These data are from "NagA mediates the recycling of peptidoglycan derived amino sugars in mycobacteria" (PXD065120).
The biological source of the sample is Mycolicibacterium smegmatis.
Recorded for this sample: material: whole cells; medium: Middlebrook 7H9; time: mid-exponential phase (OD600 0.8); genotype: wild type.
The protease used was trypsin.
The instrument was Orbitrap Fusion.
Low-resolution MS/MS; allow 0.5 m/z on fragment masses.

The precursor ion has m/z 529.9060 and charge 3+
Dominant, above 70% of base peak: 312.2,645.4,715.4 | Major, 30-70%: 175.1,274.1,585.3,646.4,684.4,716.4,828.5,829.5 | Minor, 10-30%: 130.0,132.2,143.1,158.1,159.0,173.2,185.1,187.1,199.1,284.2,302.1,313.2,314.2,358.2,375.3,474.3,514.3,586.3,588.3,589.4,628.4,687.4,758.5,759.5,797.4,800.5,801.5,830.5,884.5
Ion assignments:
  175.1 y1 +R
  312.2 y2 +H
  514.3 y4 +SD
  585.3 y5 +A
  684.4 y6 +V
  797.4 y7 +L
  884.5 y8 +S
  302.1 b2 +DW
  158.1 y1-NH3
  284.2 b2-H2O
  274.1 a2
  159.0 imm(W)
Top hit: DWDDTASLVASDHR (prob. 0.99)
Modifications: none | Molecular formula: C66H98N20O26 | Mass error: +0.0 ppm | Matched intensity: 34% | Bond coverage: 8 of 13 | Protein's organism: Mycolicibacterium smegmatis | Measured neutral mass: 1586.696 Da | Order not fixed by the main ion series: D1-W2, D3-A6, S11-D12